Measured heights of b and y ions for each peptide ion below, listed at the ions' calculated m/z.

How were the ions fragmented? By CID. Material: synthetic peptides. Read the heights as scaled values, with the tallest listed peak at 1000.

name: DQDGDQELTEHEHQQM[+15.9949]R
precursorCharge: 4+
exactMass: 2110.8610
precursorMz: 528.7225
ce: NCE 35
peak_list:
- [175.119, 36, "y1"]
- [225.610, 10, "y3²⁺"]
- [239.115, 4, "y5³⁺"]
- [244.093, 121, "b2"]
- [282.129, 6, "y6³⁺"]
- [289.639, 16, "y4²⁺"]
- [322.154, 15, "y2"]
- [358.169, 24, "y5²⁺"]
- [359.120, 58, "b3"]
- [404.512, 102, "y9³⁺"]
- [416.141, 27, "b4"]
- [422.690, 24, "y6²⁺"]
- [442.207, 104, "y10³⁺"]
- [450.213, 55, "y3"]
- [491.220, 227, "y7²⁺"]
- [531.168, 29, "b5"]
- [554.892, 23, "b14³⁺"]
- [555.741, 98, "y8²⁺"]
- [566.250, 151, "y13³⁺"]
- [578.271, 39, "y4"]
- [585.257, 287, "y14³⁺"]
- [597.579, 73, "b15³⁺"]
- [623.599, 1000, "y15³⁺"]
- [646.590, 44, "b16³⁺"]
- [659.227, 27, "b6"]
- [662.807, 273, "y10²⁺"]
- [666.285, 117, "y16³⁺"]
- [699.276, 26, "b12²⁺"]
- [715.330, 27, "y5"]
- [727.328, 167, "y11²⁺"]
- [767.806, 23, "b13²⁺"]
- [788.269, 52, "b7"]
- [791.357, 29, "y12²⁺"]
- [844.373, 5, "y6"]
- [848.871, 9, "y13²⁺"]
- [877.382, 6, "y14²⁺"]
- [901.353, 10, "b8"]
- [969.382, 2, "b16²⁺"]
- [981.432, 2, "y7"]
- [1002.401, 1, "b9"]
- [1110.474, 1, "y8"]
- [1131.444, 1, "b10"]

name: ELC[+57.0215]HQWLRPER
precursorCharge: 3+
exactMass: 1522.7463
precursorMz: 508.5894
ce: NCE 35
peak_list:
- [175.119, 103, "y1"]
- [201.111, 41, "y3²⁺"]
- [243.134, 139, "b2"]
- [279.161, 37, "y4²⁺"]
- [304.162, 9, "y2"]
- [335.703, 79, "y5²⁺"]
- [401.214, 149, "y3"]
- [403.165, 287, "b3"]
- [427.684, 544, "b6²⁺"]
- [428.743, 425, "y6²⁺"]
- [484.226, 88, "b7²⁺"]
- [492.772, 817, "y7²⁺"]
- [540.224, 65, "b4"]
- [557.315, 44, "y4"]
- [561.302, 1000, "y8²⁺"]
- [562.277, 143, "b8²⁺"]
- [641.317, 634, "y9²⁺"]
- [668.282, 34, "b5"]
- [670.399, 37, "y5"]
- [675.325, 165, "b10²⁺"]
- [697.859, 41, "y10²⁺"]
- [854.361, 13, "b6"]
- [856.479, 2, "y6"]
- [967.445, 5, "b7"]

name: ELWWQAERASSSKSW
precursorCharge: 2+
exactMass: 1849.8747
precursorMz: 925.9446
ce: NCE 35
peak_list:
- [292.129, 24, "y2"]
- [420.224, 63, "y3"]
- [429.213, 90, "b3"]
- [454.733, 2, "y8²⁺"]
- [507.256, 56, "y4"]
- [519.254, 5, "y9²⁺"]
- [550.270, 10, "b8²⁺"]
- [585.788, 22, "b9²⁺"]
- [594.288, 99, "y5"]
- [615.293, 51, "b4"]
- [618.802, 49, "y11²⁺"]
- [629.304, 20, "b10²⁺"]
- [672.820, 16, "b11²⁺"]
- [681.320, 112, "y6"]
- [711.842, 112, "y12²⁺"]
- [716.336, 12, "b12²⁺"]
- [743.351, 30, "b5"]
- [752.357, 68, "y7"]
- [780.384, 81, "b13²⁺"]
- [804.881, 348, "y13²⁺"]
- [823.900, 1000, "b14²⁺"]
- [861.423, 182, "y14²⁺"]
- [908.458, 363, "y8"]
- [943.431, 31, "b7"]
- [1037.501, 119, "y9"]
- [1099.532, 203, "b8"]
- [1108.538, 310, "y10"]
- [1170.569, 230, "b9"]
- [1236.597, 202, "y11"]
- [1257.601, 323, "b10"]
- [1344.633, 246, "b11"]
- [1422.676, 125, "y12"]
- [1431.665, 256, "b12"]
- [1559.760, 108, "b13"]
- [1608.755, 22, "y13"]
- [1646.792, 4, "b14"]

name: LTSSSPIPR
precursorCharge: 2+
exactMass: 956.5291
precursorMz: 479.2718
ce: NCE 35
peak_list:
- [175.119, 51, "y1"]
- [215.139, 267, "b2"]
- [241.658, 12, "y4²⁺"]
- [272.172, 199, "y2"]
- [285.174, 23, "y5²⁺"]
- [302.171, 15, "b3"]
- [372.206, 41, "y7²⁺"]
- [385.256, 22, "y3"]
- [389.203, 85, "b4"]
- [422.730, 154, "y8²⁺"]
- [476.235, 1, "b5"]
- [482.309, 19, "y4"]
- [569.341, 429, "y5"]
- [573.288, 5, "b6"]
- [656.373, 192, "y6"]
- [686.372, 69, "b7"]
- [743.405, 1000, "y7"]
- [783.425, 17, "b8"]
- [844.452, 68, "y8"]

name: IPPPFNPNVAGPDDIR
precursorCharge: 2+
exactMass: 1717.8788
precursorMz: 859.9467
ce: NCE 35
peak_list:
- [288.203, 109, "y2"]
- [308.197, 4, "b3"]
- [403.230, 23, "y3"]
- [405.250, 2, "b4"]
- [421.722, 1, "y8²⁺"]
- [518.257, 1, "y4"]
- [527.270, 2, "y10²⁺"]
- [552.318, 8, "b5"]
- [615.310, 11, "y5"]
- [657.826, 3, "y12²⁺"]
- [666.361, 34, "b6"]
- [672.331, 40, "y6"]
- [706.352, 30, "y13²⁺"]
- [743.368, 51, "y7"]
- [754.878, 1000, "y14²⁺"]
- [763.414, 2, "b7"]
- [803.405, 955, "y15²⁺"]
- [842.437, 24, "y8"]
- [877.457, 4, "b8"]
- [956.480, 4, "y9"]
- [976.525, 31, "b9"]
- [1047.562, 34, "b10"]
- [1053.532, 166, "y10"]
- [1104.584, 13, "b11"]
- [1167.575, 30, "y11"]
- [1201.636, 1, "b12"]
- [1314.644, 16, "y12"]
- [1316.663, 27, "b13"]
- [1411.696, 65, "y13"]
- [1431.690, 191, "b14"]
- [1508.749, 366, "y14"]
- [1605.802, 3, "y15"]

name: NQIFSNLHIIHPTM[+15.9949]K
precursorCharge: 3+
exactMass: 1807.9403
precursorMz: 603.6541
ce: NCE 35
peak_list:
- [198.102, 4, "y3²⁺"]
- [243.109, 159, "b2"]
- [294.148, 15, "y2"]
- [315.157, 6, "y5²⁺"]
- [356.193, 132, "b3"]
- [371.699, 3, "y6²⁺"]
- [395.196, 4, "y3"]
- [428.241, 17, "y7²⁺"]
- [477.743, 11, "b8²⁺"]
- [492.249, 28, "y4"]
- [496.771, 19, "y8²⁺"]
- [503.261, 16, "b4"]
- [534.285, 10, "b9²⁺"]
- [553.313, 26, "y9²⁺"]
- [590.293, 16, "b5"]
- [590.827, 5, "b10²⁺"]
- [610.334, 7, "y10²⁺"]
- [629.308, 29, "y5"]
- [653.850, 166, "y11²⁺"]
- [659.357, 26, "b11²⁺"]
- [704.336, 5, "b6"]
- [707.883, 1, "b12²⁺"]
- [727.385, 1000, "y12²⁺"]
- [742.392, 21, "y6"]
- [758.407, 14, "b13²⁺"]
- [817.420, 5, "b7"]
- [831.925, 9, "b14²⁺"]
- [847.956, 10, "y14²⁺"]
- [855.476, 11, "y7"]
- [954.479, 5, "b8"]
- [992.535, 4, "y8"]
- [1067.563, 1, "b9"]
- [1105.619, 1, "y9"]
- [1180.647, 1, "b10"]
- [1317.706, 1, "b11"]

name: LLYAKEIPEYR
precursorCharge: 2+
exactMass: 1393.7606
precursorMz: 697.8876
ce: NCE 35
peak_list:
- [227.175, 59, "b2"]
- [295.189, 5, "b5²⁺"]
- [338.182, 588, "y2"]
- [339.184, 103, "y5²⁺"]
- [390.239, 206, "b3"]
- [416.252, 14, "b7²⁺"]
- [461.276, 141, "b4"]
- [464.779, 1, "b8²⁺"]
- [467.753, 99, "y7²⁺"]
- [503.272, 89, "y8²⁺"]
- [529.300, 7, "b9²⁺"]
- [564.278, 858, "y4"]
- [584.803, 984, "y9²⁺"]
- [589.371, 85, "b5"]
- [641.346, 175, "y10²⁺"]
- [677.362, 509, "y5"]
- [718.413, 239, "b6"]
- [806.404, 1000, "y6"]
- [831.497, 551, "b7"]
- [934.499, 468, "y7"]
- [1005.536, 289, "y8"]
- [1057.593, 445, "b9"]
- [1168.600, 166, "y9"]
- [1220.656, 44, "b10"]
- [1281.684, 2, "y10"]

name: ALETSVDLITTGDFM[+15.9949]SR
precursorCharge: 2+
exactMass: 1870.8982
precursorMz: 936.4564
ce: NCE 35
peak_list:
- [409.186, 39, "y3"]
- [415.219, 53, "b4"]
- [502.251, 19, "b5"]
- [522.245, 9, "y9²⁺"]
- [556.255, 181, "y4"]
- [601.319, 98, "b6"]
- [636.300, 11, "y11²⁺"]
- [671.282, 183, "y5"]
- [716.346, 183, "b7"]
- [728.303, 868, "y6"]
- [729.351, 205, "y13²⁺"]
- [779.875, 100, "y14²⁺"]
- [829.351, 1000, "y7"]
- [829.430, 1000, "b8"]
- [844.396, 140, "y15²⁺"]
- [900.938, 97, "y16²⁺"]
- [930.399, 242, "y8"]
- [942.514, 65, "b9"]
- [1043.483, 623, "y9"]
- [1043.562, 623, "b10"]
- [1144.610, 189, "b11"]
- [1156.567, 223, "y10"]
- [1201.631, 42, "b12"]
- [1271.594, 430, "y11"]
- [1316.658, 111, "b13"]
- [1370.662, 167, "y12"]
- [1463.726, 48, "b14"]
- [1558.742, 54, "y14"]
- [1610.762, 54, "b15"]
- [1687.784, 14, "y15"]
- [1697.794, 31, "b16"]

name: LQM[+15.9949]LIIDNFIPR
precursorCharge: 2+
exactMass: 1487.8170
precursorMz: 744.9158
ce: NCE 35
peak_list:
- [242.150, 74, "b2"]
- [272.172, 629, "y2"]
- [385.256, 191, "y3"]
- [389.185, 106, "b3"]
- [437.743, 1, "y7²⁺"]
- [494.285, 1, "y8²⁺"]
- [502.269, 169, "b4"]
- [532.324, 75, "y4"]
- [550.827, 2, "y9²⁺"]
- [615.353, 388, "b5"]
- [646.367, 227, "y5"]
- [688.374, 46, "y11²⁺"]
- [728.438, 215, "b6"]
- [761.394, 493, "y6"]
- [843.464, 85, "b7"]
- [874.478, 1000, "y7"]
- [957.507, 30, "b8"]
- [987.562, 361, "y8"]
- [1100.646, 193, "y9"]
- [1104.576, 190, "b9"]
- [1217.660, 557, "b10"]
- [1247.682, 254, "y10"]
- [1314.713, 16, "b11"]

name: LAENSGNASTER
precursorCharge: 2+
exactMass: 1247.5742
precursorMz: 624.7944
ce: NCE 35
peak_list:
- [175.119, 6, "y1"]
- [185.128, 96, "b2"]
- [304.162, 114, "y2"]
- [314.171, 137, "b3"]
- [339.164, 4, "y6²⁺"]
- [405.209, 330, "y3"]
- [411.191, 59, "y8²⁺"]
- [428.214, 135, "b4"]
- [468.212, 37, "y9²⁺"]
- [492.241, 842, "y4"]
- [515.246, 410, "b5"]
- [532.734, 578, "y10²⁺"]
- [563.278, 480, "y5"]
- [568.252, 227, "y11²⁺"]
- [572.267, 52, "b6"]
- [677.321, 268, "y6"]
- [686.310, 67, "b7"]
- [734.343, 1000, "y7"]
- [757.348, 146, "b8"]
- [821.375, 629, "y8"]
- [844.380, 54, "b9"]
- [935.418, 669, "y9"]
- [945.427, 22, "b10"]
- [1064.460, 321, "y10"]
- [1074.470, 52, "b11"]
- [1135.497, 51, "y11"]

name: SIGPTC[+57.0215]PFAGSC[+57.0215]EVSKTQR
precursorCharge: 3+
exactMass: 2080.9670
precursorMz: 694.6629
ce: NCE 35
peak_list:
- [201.123, 12, "b2"]
- [258.145, 13, "b3"]
- [303.178, 1, "y2"]
- [310.180, 4, "y5²⁺"]
- [355.198, 9, "b4"]
- [359.714, 12, "y6²⁺"]
- [404.225, 4, "y3"]
- [424.235, 2, "y7²⁺"]
- [456.245, 12, "b5"]
- [532.320, 14, "y4"]
- [547.767, 12, "y9²⁺"]
- [576.277, 27, "y10²⁺"]
- [611.796, 20, "y11²⁺"]
- [616.276, 27, "b6"]
- [619.352, 293, "y5"]
- [685.330, 269, "y12²⁺"]
- [713.329, 1, "b7"]
- [718.421, 6, "y6"]
- [733.856, 251, "y13²⁺"]
- [813.872, 58, "y14²⁺"]
- [839.882, 4, "b16²⁺"]
- [847.463, 2, "y7"]
- [860.397, 13, "b8"]
- [912.922, 177, "y16²⁺"]
- [931.434, 9, "b9"]
- [941.433, 1000, "y17²⁺"]
- [954.435, 3, "b18²⁺"]
- [988.456, 7, "b10"]
- [1007.494, 1, "y8"]
- [1075.488, 5, "b11"]

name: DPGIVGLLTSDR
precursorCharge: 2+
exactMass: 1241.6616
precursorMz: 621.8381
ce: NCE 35
peak_list:
- [175.119, 3, "y1"]
- [213.087, 75, "b2"]
- [270.108, 200, "b3"]
- [290.146, 25, "y2"]
- [377.178, 107, "y3"]
- [381.211, 4, "y7²⁺"]
- [383.193, 342, "b4"]
- [430.745, 5, "y8²⁺"]
- [478.226, 219, "y4"]
- [482.261, 375, "b5"]
- [487.287, 5, "y9²⁺"]
- [515.798, 102, "y10²⁺"]
- [539.282, 73, "b6"]
- [564.325, 68, "y11²⁺"]
- [591.310, 200, "y5"]
- [652.366, 138, "b7"]
- [704.394, 77, "y6"]
- [761.415, 621, "y7"]
- [765.451, 191, "b8"]
- [860.484, 1000, "y8"]
- [866.498, 105, "b9"]
- [953.530, 16, "b10"]
- [973.568, 18, "y9"]
- [1030.589, 35, "y10"]
- [1068.557, 18, "b11"]